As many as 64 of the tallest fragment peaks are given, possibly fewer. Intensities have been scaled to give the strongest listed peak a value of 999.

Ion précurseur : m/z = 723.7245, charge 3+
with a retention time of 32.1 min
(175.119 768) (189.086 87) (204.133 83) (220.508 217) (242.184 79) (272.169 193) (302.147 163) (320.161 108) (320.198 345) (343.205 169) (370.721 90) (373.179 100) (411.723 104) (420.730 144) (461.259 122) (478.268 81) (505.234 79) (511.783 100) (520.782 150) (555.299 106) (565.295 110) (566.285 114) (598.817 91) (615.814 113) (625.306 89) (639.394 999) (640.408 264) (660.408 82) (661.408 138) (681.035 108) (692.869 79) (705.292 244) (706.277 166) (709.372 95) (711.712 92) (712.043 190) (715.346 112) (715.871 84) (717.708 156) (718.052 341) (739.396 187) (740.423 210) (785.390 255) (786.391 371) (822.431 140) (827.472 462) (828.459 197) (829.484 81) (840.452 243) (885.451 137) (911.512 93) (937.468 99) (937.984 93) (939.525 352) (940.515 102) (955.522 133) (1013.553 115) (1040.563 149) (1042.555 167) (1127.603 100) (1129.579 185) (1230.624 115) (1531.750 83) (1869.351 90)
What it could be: {"ESRPGLVTVTSSQSTPAKAPR": "99%"}
Mods: none
Chemical formula: C91H157N29O32
Precursor error: -1.5 ppm
Bond coverage: 13 of 20
Protein's organism: Homo sapiens
Observed mass: 2168.152 Da
Residues whose order the peaks leave open: E1-R3, P4-V7, P16-K18
Assignments:
y1: 175.12
a2: 189.09
y2: 272.17
y6(2+): 320.20
y3: 343.21
y7(2+): 370.72
b3: 373.18
b8-18(2+): 411.72
b8(2+): 420.73
b9-18(2+): 461.26
y9(2+): 478.27
b10-18(2+): 511.78
b10(2+): 520.78
b11-18(2+): 555.30
y11(2+): 565.30
b12-18(2+): 598.82
y12(2+): 615.81
y6: 639.39
y14(2+): 715.87
precursor-18(3+): 717.71
precursor-17(3+): 718.05
b7: 739.40
y7: 740.42
b8-18: 822.43
y8: 827.47
b8: 840.45
b9: 939.53
b19-18(2+): 940.52
y9: 955.52
b10: 1040.56
y10: 1042.56
b11: 1127.60
y11: 1129.58
y12: 1230.62

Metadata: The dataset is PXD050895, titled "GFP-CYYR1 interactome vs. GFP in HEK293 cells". The sample analysed here came from Homo sapiens. The sample: strain: HEK293; material: cell lysate; extract: GFP-Trap affinity pull-down. The digesting enzyme was trypsin. Spectra were acquired by HCD fragmentation; the instrument was Q Exactive HF-X.